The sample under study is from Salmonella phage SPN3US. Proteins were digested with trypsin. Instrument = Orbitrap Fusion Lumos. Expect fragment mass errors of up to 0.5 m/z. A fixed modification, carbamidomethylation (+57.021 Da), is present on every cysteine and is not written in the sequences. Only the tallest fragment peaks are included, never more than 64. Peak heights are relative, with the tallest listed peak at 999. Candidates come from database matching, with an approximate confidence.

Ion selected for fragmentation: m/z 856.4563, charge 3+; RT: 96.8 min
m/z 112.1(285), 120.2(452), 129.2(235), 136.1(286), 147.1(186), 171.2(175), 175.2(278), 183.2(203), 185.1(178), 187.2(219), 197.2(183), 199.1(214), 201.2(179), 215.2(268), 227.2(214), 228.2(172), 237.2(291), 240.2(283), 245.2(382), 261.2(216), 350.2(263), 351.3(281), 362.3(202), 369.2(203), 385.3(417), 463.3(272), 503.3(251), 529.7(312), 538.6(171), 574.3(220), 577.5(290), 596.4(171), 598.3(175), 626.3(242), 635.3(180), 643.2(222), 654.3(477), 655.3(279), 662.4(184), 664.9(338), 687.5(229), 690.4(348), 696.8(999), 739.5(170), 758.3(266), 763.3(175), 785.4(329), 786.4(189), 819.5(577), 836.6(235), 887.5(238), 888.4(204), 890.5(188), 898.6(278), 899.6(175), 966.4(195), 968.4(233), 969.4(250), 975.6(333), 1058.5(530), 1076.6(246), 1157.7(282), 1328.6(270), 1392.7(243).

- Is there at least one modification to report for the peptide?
  Affirmative: formylation on K8 and oxidation on M12.

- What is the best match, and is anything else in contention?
  1) VHIINLEK(+27.99)TVPM(+15.99)FNEALAELNK, strong

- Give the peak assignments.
  120.2,imm. F
129.2,y1-H2O
147.1,y1
237.2,b2
261.2,y2
350.2,b3
463.3,b4
503.3,y4
574.3,y5
577.5,b5
687.5,y6
690.4,b6
696.8,y12++
758.3,y7
819.5,b7
887.5,y8
975.6,b8
1058.5,b9-H2O
1076.6,b9
1392.7,y12